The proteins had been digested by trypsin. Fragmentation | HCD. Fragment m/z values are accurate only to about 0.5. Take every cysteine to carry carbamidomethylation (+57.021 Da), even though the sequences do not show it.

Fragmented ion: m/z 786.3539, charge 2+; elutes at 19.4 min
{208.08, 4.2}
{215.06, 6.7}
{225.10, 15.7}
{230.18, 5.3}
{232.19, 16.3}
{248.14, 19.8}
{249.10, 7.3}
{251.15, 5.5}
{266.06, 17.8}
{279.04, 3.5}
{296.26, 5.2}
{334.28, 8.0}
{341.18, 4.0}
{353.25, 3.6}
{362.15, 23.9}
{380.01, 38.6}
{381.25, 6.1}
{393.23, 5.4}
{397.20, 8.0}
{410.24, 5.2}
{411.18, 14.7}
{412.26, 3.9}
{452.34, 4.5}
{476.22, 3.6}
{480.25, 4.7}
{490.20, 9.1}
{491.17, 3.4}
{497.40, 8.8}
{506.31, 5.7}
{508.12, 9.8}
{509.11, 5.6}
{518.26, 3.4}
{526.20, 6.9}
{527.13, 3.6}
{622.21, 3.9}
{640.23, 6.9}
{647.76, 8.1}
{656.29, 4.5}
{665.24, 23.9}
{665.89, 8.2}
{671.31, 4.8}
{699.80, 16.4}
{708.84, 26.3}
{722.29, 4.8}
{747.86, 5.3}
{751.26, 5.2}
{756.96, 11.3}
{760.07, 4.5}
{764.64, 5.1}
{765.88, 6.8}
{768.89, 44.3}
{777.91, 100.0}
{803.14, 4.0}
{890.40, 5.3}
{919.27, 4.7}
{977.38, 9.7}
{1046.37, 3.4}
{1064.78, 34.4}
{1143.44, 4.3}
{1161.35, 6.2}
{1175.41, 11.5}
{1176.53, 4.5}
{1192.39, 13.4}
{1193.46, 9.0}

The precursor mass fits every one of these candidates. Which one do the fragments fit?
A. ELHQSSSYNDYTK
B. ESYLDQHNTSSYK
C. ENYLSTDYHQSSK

Answer: A
In terms of matched b and y ions, the counts are 17 for A, 6 for B and 3 for C.

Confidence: 0.99
Interpreted peaks: y2 (248.14); y3 (411.18); y4 (526.20); y5 (640.23); y6 (803.14); y7 (890.40); y8 (977.38); y9 (1064.78); y10 (1192.39); b3 (380.01); b4 (508.12); b10 (1161.35); y2-H2O (230.18); y5-H2O (622.21); y10-NH3 (1175.41); b2-H2O (225.10); b3-H2O (362.15); b4-H2O (490.20); b7-H2O (751.26); b10-H2O (1143.44); a2 (215.06); b6-NH3 or y11^2 (665.24); y3+i (412.26); y10-NH3+i (1176.53); y10+i (1193.46)